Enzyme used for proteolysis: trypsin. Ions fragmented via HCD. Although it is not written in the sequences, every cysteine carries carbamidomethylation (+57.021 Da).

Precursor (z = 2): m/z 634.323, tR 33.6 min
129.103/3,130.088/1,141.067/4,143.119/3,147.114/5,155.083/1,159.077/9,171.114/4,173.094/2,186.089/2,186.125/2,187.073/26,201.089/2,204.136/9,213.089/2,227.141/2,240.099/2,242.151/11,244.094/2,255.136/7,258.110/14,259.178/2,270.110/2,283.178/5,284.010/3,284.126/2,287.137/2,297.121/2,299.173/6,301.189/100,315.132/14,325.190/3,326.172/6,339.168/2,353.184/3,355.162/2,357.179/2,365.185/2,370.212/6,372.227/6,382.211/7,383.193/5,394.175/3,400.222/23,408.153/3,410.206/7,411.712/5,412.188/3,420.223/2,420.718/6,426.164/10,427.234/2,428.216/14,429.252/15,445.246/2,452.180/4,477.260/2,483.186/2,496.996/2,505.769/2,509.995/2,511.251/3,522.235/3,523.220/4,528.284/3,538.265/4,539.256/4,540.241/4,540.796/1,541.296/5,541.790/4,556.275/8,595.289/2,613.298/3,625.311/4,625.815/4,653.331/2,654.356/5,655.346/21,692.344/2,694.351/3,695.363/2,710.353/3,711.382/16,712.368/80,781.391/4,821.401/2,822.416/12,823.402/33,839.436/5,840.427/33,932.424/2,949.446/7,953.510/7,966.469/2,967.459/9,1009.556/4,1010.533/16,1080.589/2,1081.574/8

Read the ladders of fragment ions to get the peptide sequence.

Neutral mass 1266.631 Da (precursor m/z 634.323, 2+).

y-ion ladder, read starting at the C-terminus, from H2O plus a proton (19.018):
y1 147.114: +128.096 = K
y2 204.136: +57.022 = G
y3 301.189: +97.053 = P
y4 372.227: +71.038 = A
y5 429.252: +57.025 = G
y7 655.346: +226.094 = a gap (could be E + P, in either order)
y8 712.368: +57.022 = G
y9 840.427: +128.059 = Q
y10 953.510: +113.083 = L/I
y11 1010.533: +57.023 = G
y12 1081.574: +71.041 = A
Delta (MH+ - last y): 186.06 = a gap (could be W, or A + D, or E + G, in either order)

Reading from the N-terminal end, the b series starts at a proton (1.007):
b 187.073: +186.066 = a gap (could be W, or A + D, or E + G, in either order)
b 258.110: +71.037 = A
b 315.132: +57.022 = G
b 428.216: +113.084 = L/I
b 556.275: +128.059 = Q
b 613.298: +57.023 = G
b 710.353: +97.055 = P
b 967.459: +257.106 = a gap (could be A + W, or E + Q, in either order)
From the last b ion to the whole peptide (MH+ - H2O): 282.17 = a stretch of undetermined residues

Given the precursor mass, the b ion at 710.353 and the y ion at 429.252 break bonds that are 129.04 apart: tentatively E

Combined: [186.066 Da]AGLQGP[129.04 Da]GAPGK. These steps give only the mass of each gap. Read L as L or I.

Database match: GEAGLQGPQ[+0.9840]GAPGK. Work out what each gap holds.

The gap of 186.066 is GE, calculated 186.064.
The gap of 129.04 is Q[+0.9840], calculated 129.043.
Peptide mass: 1266.620 Da (calculated).

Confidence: 99%
Annotation: 129.103 [y1-H2O+], 130.088 [y1-NH3+], 143.119 [int(GL-CO)], 147.114 [y1+], 155.083 [int(GP)], 159.077 [a2+], 171.114 [int(GL)], 173.094 [int(EA-CO)], 186.089 [int(QG)], 186.125 [y2-H2O+], 187.073 [b2+], 201.089 [int(EA)], 204.136 [y2+], 240.099 [b3-H2O+], 242.151 [int(LQ)], 258.110 [b3+], 283.178 [y3-H2O+], 284.126 [int(GPQ[+0.9840])], 287.137 [a4+], 297.121 [b4-H2O+], 299.173 [int(GLQ)], 301.189 [y3+], 315.132 [b4+], 355.162 [int(PQ[+0.9840]GA)], 370.212 [int(AGLQ)], 372.227 [y4+], 400.222 [a5+], 410.206 [b5-H2O+], 412.188 [int(QGPQ[+0.9840])], 420.718 [y9++], 428.216 [b5+], 429.252 [y5+], 477.260 [y10++], 505.769 [y11++], 528.284 [a6+], 538.265 [b6-H2O+], 556.275 [b6+], 595.289 [b7-H2O+], 613.298 [b7+], 625.311 [precursor-H2O++], 625.815 [precursor-NH3++], 655.346 [y7+], 692.344 [b8-H2O+], 710.353 [b8+], 712.368 [y8+], 823.402 [y9-NH3+], 840.427 [y9+], 949.446 [b11-H2O+], 953.510 [y10+], 967.459 [b11+], 1010.533 [y11+], 1081.574 [y12+]